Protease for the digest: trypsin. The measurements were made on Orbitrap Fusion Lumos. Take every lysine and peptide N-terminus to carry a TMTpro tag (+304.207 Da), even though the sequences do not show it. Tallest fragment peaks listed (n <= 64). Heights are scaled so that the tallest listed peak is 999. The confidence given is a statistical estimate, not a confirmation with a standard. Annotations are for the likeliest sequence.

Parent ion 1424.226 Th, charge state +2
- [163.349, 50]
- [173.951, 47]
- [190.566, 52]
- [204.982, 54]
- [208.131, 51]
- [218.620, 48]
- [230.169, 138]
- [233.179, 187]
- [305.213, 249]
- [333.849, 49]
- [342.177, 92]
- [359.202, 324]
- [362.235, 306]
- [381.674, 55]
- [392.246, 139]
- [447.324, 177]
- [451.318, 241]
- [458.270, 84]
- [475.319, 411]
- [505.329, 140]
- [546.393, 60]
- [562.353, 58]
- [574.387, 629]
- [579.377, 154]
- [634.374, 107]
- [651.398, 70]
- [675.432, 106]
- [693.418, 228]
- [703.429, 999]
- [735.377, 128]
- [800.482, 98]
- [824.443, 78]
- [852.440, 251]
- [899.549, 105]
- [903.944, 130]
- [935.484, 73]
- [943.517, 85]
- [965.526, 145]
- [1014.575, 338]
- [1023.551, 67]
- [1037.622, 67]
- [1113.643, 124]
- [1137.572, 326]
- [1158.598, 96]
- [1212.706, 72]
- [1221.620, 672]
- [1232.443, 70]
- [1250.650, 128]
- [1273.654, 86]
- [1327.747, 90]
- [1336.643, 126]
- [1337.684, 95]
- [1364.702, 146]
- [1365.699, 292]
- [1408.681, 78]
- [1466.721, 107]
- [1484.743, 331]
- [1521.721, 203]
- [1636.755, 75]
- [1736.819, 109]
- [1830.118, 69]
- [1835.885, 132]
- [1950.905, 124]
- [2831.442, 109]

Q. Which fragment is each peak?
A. 305.213 -> cleaved tag, 392.246 -> b1, 451.318 -> y1, 505.329 -> b2, 562.353 -> y2-NH3, 579.377 -> y2, 634.374 -> b3, 693.418 -> y3, 824.443 -> a4, 852.440 -> b4, 943.517 -> y5, 965.526 -> b5, 1137.572 -> b7, 1158.598 -> y8, 1250.650 -> b8, 1364.702 -> b9, 1466.721 -> y11-NH3

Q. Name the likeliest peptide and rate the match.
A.
1) SLEW[Dioxidation]IGDINPNNGGTSYNQK (90%)

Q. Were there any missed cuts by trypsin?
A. It has none.